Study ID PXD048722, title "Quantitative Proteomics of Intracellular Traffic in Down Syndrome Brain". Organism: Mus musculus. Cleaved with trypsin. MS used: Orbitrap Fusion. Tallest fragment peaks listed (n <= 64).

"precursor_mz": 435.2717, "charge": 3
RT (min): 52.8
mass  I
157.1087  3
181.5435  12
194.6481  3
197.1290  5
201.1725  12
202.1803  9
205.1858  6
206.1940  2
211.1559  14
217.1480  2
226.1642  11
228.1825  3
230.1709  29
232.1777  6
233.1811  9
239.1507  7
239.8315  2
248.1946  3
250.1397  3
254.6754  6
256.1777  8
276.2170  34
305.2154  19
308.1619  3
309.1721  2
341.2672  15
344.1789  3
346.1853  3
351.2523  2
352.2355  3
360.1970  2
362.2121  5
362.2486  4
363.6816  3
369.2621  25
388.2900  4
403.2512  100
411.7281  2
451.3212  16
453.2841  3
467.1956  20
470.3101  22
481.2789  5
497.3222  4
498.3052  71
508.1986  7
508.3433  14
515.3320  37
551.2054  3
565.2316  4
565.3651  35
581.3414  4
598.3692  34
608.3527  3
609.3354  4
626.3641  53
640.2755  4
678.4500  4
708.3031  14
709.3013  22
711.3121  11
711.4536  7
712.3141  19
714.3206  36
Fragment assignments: y1^2 at 226.1642, a2 at 228.1825, b2-17 at 239.1507, y2^2 at 254.6754, b2 at 256.1777, whole tag at 305.2154, a3 at 341.2672, b3-18 at 351.2523, b3-17 at 352.2355, b3 at 369.2621, y1 at 451.3212, a4 at 470.3101, b4-17 at 481.2789, b4 at 498.3052, y2 at 508.3433, y3 at 565.3651, a5 at 598.3692, b5-18 at 608.3527, b5-17 at 609.3354, b5 at 626.3641, y4 at 678.4500
Leading candidate: RVIEQLGGK(tmtpro) (secure)
Mods: a TMTpro tag on K9
Calculated monoisotopic mass: 1302.7944 Da
Precursor error: -0.9 ppm
Bond coverage: 7 of 8
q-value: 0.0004
Protein: V-type proton ATPase subunit H (Atp6v1h, Q8BVE3)
Taxon: Mus musculus
Order not fixed by the main ion series: R1-V2